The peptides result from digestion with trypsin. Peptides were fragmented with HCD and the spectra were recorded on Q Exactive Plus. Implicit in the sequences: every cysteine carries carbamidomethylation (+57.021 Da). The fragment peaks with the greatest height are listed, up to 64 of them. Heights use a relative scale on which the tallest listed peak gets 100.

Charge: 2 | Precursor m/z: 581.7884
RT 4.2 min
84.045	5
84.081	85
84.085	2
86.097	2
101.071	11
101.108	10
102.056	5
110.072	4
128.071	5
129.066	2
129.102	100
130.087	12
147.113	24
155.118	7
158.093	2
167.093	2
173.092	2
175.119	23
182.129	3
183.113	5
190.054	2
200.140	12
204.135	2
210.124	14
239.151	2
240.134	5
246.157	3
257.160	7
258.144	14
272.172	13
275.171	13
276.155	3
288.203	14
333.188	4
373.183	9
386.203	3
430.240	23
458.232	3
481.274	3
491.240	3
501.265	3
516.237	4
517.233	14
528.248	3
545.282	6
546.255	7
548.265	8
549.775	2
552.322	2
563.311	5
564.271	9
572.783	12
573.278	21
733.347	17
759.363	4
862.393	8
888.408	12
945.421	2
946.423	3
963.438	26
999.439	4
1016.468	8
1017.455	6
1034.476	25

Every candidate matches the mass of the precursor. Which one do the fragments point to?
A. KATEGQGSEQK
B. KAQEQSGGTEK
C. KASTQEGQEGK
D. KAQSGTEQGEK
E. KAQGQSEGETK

The answer is KATEGQGSEQK, option A.

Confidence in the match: 0.99
Peak labels:
147.11,y1 +K
275.17,y2 +Q
548.27,y5 +GSE
733.35,y7 +GQ
862.39,y8 +E
963.44,y9 +T
1034.48,y10 +A
200.14,b2 +KA
759.36,b8
888.41,b9 +E
1016.47,b10 +Q
129.10,y1-H2O
130.09,y1-NH3
257.16,y2-H2O
258.14,y2-NH3
386.20,y3-H2O
945.42,y9-H2O
1017.46,y10-NH3
182.13,b2-H2O
183.11,b2-NH3
999.44,b10-NH3
101.11,a1
572.78,parent-H2O^2
573.28,parent-NH3^2
84.05,E-H2O immonium
84.08,K-NH3 immonium
101.07,Q immonium
102.06,E immonium